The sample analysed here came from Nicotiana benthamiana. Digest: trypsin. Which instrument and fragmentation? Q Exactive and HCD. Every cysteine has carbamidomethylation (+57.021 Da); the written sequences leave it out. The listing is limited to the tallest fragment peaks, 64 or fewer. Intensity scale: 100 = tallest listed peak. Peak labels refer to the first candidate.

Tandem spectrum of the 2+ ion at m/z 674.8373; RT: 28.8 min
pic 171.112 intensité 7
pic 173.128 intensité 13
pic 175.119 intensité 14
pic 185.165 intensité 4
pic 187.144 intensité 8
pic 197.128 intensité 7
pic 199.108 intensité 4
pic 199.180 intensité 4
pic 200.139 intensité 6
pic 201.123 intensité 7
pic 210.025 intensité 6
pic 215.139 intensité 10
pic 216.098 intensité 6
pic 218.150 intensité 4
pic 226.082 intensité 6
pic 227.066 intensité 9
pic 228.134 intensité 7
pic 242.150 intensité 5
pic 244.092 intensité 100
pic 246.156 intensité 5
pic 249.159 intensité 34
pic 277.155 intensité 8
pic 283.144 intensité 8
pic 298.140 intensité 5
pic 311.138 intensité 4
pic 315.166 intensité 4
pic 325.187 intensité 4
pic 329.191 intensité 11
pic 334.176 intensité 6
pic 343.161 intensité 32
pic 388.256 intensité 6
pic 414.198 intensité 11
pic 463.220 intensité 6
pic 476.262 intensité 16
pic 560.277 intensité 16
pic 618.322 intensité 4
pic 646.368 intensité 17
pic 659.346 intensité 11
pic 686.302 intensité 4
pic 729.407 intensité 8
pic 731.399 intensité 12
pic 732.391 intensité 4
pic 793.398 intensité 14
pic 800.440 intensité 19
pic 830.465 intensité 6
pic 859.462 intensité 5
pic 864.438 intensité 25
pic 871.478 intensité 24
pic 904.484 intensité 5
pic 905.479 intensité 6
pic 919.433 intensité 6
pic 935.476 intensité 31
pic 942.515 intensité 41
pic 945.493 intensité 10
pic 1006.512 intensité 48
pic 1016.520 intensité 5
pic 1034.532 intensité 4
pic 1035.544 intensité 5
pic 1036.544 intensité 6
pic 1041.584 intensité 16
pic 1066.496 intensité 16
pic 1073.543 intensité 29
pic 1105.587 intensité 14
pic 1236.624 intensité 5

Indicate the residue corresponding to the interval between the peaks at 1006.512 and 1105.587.
For a gap of 99.075, the match is valine (V), with residue mass 99.068.

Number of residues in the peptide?
13 residues long.

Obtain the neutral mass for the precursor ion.
Neutral mass: 1347.660 Da; formula: (m/z − 1.00728) × 2.

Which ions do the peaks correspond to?
175.119  y1+
329.191  y3+
476.262  y4+
646.368  y6+
793.398  y7+
864.438  y8+
935.476  y9+
1006.512  y10+
1105.587  y11+
244.092  b2+
343.161  b3+
414.198  b4+
729.407  y7-CH4SO+
800.440  y8-CH4SO+
871.478  y9-CH4SO+
942.515  y10-CH4SO+
1041.584  y11-CH4SO+
226.082  b2-H2O+
227.066  b2-NH3+
216.098  a2+
315.166  a3+
171.112  internal VA
200.139  internal QV-CO
228.134  internal QV
242.150  internal VAA

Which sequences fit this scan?
* DQVAAAM[+15.9949]GIFGPR: 99%

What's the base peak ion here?
At m/z 244.092: b2+, corresponding to the first 2 residues (DQ), charge 1+.

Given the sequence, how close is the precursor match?
We calculate m/z 674.8375, so the error is -0.4 ppm.

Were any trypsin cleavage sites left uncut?
No missed sites.

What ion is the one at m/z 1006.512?
The signal at m/z 1006.512 is annotated y10+: the last 10 residues (AAAMGIFGPR), charge 1+.